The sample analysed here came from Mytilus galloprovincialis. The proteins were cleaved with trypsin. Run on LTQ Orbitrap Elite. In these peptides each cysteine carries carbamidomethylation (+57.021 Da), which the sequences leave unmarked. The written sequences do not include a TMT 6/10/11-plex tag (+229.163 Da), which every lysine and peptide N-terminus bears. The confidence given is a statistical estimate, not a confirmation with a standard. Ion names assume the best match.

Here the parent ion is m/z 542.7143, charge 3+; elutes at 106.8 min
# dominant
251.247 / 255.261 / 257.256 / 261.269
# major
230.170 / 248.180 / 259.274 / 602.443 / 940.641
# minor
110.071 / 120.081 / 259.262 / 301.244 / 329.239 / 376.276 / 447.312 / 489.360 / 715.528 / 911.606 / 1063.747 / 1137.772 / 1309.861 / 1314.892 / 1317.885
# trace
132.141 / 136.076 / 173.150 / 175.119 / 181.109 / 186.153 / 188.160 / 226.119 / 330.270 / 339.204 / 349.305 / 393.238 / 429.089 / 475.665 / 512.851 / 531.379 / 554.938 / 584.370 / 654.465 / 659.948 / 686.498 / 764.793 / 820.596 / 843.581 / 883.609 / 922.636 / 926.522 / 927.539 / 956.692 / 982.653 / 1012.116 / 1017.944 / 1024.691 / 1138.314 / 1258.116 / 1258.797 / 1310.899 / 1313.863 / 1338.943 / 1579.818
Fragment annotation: tag ion (230.170); y6+ (940.641); y3+ (602.443); y2+ (489.360); y1+ (376.276); b1+ (329.239); y4+ (715.528); a1+ (301.244); b4+ (911.606); b6+ (1137.772); b2+ (686.498); y5+ (843.581); b5++ (512.851); a4+ (883.609); b5+ (1024.691)
Suggested sequence: VKPQIIIK (99%)
Modifications: only the fixed ones | Formula: C69[13C]12H143N14[15N]3O16 | Intensity explained: 26% | Precursor neutral mass: 1625.121 Da | Order taken from the database: none